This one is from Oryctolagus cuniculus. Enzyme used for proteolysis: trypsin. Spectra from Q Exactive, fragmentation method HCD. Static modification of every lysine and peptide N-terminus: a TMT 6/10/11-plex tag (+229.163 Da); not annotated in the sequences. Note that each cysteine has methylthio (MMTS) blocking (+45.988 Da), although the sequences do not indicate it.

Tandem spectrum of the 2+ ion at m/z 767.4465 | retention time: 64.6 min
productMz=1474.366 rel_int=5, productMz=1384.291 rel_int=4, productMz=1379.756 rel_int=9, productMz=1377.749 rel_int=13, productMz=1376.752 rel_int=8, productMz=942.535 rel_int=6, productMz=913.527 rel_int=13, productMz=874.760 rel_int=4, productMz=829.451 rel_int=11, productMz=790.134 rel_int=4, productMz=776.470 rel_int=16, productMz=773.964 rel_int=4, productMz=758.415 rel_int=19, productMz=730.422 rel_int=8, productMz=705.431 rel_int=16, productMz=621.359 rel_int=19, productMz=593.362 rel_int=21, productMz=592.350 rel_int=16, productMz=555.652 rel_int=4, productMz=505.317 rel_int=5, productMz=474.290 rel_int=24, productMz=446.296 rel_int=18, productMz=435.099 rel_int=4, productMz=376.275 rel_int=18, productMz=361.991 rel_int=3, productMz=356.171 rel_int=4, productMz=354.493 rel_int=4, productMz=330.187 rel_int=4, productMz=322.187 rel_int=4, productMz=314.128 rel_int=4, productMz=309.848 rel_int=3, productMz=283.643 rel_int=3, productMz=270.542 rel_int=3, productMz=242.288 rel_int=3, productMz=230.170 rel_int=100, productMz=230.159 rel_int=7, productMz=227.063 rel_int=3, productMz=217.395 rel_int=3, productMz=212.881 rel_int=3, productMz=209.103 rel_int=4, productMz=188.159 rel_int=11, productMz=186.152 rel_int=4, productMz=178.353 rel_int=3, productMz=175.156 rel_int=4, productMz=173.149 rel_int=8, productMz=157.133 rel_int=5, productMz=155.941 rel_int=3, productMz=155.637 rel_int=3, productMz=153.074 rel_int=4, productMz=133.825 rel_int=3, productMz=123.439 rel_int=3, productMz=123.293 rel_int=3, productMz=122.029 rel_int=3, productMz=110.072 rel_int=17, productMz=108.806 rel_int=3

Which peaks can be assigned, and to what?
376.275: y1
505.317: y2
592.350: y3
705.431: y4
776.470: y5
913.527: y6
474.290: b2
621.359: b3
758.415: b4
829.451: b5
942.535: b6
446.296: a2
593.362: a3
730.422: a4
209.103: internal-HA
322.187: internal-HAL
356.171: internal-FHA
110.072: imm. H
230.170: intact tag

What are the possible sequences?
PFFHALSEK
Chance of being right: 99%

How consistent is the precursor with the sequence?
From the calculated m/z, 767.4451, an error of +1.8 ppm follows.

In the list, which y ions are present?
y1, y2, y3, y4, y5 and y6.

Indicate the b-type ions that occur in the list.
b2, b3, b4, b5 and b6.

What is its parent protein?
Thioredoxin (TXN, P08628), residues 40 to 48.